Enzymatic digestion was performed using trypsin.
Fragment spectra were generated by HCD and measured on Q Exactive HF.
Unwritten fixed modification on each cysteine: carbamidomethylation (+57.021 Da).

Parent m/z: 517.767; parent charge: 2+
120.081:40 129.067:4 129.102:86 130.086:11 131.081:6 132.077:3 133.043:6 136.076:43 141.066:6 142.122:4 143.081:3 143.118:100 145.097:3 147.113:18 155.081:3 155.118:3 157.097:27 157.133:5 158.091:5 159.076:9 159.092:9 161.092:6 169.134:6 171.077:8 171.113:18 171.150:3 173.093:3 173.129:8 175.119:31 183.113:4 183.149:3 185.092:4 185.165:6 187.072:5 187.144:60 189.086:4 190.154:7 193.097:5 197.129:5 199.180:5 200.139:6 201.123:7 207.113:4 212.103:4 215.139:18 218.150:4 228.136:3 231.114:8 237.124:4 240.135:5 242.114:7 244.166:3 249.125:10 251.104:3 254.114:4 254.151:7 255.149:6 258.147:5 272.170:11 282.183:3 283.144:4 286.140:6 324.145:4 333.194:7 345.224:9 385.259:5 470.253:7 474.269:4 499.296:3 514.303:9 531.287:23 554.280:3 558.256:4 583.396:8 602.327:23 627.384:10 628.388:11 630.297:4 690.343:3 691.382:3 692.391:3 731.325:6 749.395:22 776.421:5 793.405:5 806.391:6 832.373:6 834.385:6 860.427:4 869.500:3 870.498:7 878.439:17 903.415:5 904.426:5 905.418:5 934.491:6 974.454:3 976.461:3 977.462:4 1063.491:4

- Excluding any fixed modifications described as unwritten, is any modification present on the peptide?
  No.

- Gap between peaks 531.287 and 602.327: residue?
  gap=71.040; residue=alanine (A); residue mass=71.037

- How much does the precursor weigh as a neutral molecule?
  Mass (neutral) 1033.519 Da, computed as (m/z − 1.00728) × 2.

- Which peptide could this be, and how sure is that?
  - GVEFAGEGLR (confident, 99%)

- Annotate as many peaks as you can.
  {"imm(F)": 120.08, "a2": 129.10, "b2": 157.10, "y1-NH3": 158.09, "y1": 175.12, "a3": 258.15, "b3": 286.14, "y3": 345.22, "y4": 474.27, "y5": 531.29, "y6": 602.33, "y7": 749.40, "y8": 878.44}

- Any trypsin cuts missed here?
  None present.

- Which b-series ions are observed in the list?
  b2 and b3.